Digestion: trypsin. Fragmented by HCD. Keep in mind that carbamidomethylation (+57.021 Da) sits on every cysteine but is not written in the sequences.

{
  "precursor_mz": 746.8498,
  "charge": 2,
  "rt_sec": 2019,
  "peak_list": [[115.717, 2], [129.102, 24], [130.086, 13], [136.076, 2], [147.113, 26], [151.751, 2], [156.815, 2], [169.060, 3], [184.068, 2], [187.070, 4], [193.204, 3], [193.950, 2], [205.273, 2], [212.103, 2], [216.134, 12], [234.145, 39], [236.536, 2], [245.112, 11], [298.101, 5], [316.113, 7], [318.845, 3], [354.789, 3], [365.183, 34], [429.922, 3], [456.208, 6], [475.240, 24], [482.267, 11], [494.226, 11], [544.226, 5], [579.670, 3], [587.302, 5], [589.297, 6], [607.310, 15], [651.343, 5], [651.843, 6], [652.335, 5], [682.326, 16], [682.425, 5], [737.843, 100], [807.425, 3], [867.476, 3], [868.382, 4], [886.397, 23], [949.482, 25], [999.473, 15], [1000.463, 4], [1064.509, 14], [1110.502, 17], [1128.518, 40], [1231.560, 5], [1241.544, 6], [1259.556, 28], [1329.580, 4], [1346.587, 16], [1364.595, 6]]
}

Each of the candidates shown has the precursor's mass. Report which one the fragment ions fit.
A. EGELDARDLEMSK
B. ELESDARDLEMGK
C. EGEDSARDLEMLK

A (EGELDARDLEMSK). b and y ions matched in the spectrum: 18 for A, 3 for B and 6 for C.

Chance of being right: 99%
Ions assigned: {"y1": 147.11, "y2": 234.15, "y3": 365.18, "y4": 494.23, "y5": 607.31, "y8": 949.48, "y8(2+)": 475.24, "y9": 1064.51, "y10(2+)": 589.30, "y12(2+)": 682.33, "b2": 187.07, "b3": 316.11, "b5": 544.23, "b8": 886.40, "b9": 999.47, "b10": 1128.52, "b11": 1259.56, "b12": 1346.59, "y1-H2O": 129.10, "y1-NH3": 130.09, "y2-H2O": 216.13, "b2-H2O": 169.06, "b3-H2O": 298.10, "b8-H2O": 868.38, "b10-H2O": 1110.50, "b11-H2O": 1241.54, "b12-NH3": 1329.58, "a11": 1231.56, "precursor-H2O(2+)": 737.84}